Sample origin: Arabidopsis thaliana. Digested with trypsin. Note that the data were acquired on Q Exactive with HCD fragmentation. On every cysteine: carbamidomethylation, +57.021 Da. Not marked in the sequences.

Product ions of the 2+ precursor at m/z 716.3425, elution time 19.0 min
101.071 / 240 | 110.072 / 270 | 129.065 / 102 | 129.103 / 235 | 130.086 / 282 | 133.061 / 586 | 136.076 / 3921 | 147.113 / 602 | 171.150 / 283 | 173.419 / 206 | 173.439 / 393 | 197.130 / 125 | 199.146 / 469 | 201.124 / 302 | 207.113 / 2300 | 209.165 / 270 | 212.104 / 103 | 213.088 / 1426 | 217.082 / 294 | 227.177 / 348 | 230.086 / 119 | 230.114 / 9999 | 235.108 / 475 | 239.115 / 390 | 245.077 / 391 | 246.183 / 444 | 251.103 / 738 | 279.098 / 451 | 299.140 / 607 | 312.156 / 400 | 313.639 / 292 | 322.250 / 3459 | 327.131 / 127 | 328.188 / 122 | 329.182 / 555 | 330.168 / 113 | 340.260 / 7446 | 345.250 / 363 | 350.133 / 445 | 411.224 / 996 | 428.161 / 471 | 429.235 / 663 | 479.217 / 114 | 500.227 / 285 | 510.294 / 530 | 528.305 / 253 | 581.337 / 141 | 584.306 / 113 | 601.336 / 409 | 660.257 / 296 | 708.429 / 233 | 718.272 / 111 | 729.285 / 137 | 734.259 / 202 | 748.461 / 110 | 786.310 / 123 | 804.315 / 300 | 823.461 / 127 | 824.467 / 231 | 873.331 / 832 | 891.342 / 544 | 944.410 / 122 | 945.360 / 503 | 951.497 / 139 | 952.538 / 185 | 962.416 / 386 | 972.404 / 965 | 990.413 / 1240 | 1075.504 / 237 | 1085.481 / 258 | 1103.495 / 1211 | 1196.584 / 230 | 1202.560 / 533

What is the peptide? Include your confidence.
HTFNCGSSVIVPN
Confidence in the match: 0.99

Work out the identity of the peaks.
110.07 (H immonium) | 133.06 (y1) | 212.10 (y2-H2O) | 213.09 (y2-NH3) | 230.11 (y2) | 239.12 (b2) | 312.16 (y3-NH3) | 329.18 (y3) | 350.13 (b6-H2O++) | 500.23 (b4) | 660.26 (b5) | 804.32 (b7) | 873.33 (b8-H2O) | 891.34 (b8) | 962.42 (a9) | 972.40 (b9-H2O) | 990.41 (b9) | 1075.50 (a10) | 1085.48 (b10-H2O) | 1103.50 (b10) | 1202.56 (b11)

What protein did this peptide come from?
Endoglucanase 9 (CEL3, Q9C9H5), residues 354 to 366 (not unique: other genes encoding it, 3).

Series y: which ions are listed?
y1, y2 and y3.

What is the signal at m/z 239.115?
Ion b2 is the peak at m/z 239.115: the first 2 residues (HT), charge 1+.